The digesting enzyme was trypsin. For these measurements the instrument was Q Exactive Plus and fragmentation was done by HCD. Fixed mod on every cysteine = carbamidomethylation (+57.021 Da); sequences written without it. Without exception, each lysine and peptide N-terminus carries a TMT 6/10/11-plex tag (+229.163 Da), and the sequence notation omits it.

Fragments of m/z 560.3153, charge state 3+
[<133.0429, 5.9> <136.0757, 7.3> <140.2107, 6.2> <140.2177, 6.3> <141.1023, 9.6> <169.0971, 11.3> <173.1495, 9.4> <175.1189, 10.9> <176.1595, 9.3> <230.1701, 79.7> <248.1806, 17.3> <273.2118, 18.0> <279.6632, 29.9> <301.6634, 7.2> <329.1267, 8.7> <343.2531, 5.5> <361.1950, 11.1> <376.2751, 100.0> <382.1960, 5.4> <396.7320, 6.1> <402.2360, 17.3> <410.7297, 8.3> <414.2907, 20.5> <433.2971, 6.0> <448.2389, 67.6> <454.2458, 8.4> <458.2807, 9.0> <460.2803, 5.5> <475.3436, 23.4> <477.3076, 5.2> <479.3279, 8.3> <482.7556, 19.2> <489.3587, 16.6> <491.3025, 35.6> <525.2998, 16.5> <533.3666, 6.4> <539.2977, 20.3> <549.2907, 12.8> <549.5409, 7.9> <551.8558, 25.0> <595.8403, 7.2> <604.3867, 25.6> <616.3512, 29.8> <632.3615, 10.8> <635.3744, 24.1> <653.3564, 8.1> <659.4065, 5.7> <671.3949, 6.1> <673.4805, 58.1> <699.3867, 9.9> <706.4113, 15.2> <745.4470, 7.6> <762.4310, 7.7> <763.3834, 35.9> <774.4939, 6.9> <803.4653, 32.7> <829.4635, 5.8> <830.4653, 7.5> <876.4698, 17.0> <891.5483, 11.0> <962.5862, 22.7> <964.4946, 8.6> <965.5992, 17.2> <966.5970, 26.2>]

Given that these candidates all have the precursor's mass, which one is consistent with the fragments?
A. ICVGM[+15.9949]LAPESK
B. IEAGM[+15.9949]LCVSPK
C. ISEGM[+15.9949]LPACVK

Answer: C (ISEGM[+15.9949]LPACVK).

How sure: 99%
Ions assigned: imm C(cam) at 133.0429, intact tag at 230.1701, internal PAC at 329.1267, b1 at 343.2531, y1 at 376.2751, y5++ at 402.2360, y2 at 475.3436, b4 at 616.3512, y3 at 635.3744, b5-CH4SO at 699.3867, y4 at 706.4113, b5 at 763.3834, y5 at 803.4653, b6 at 876.4698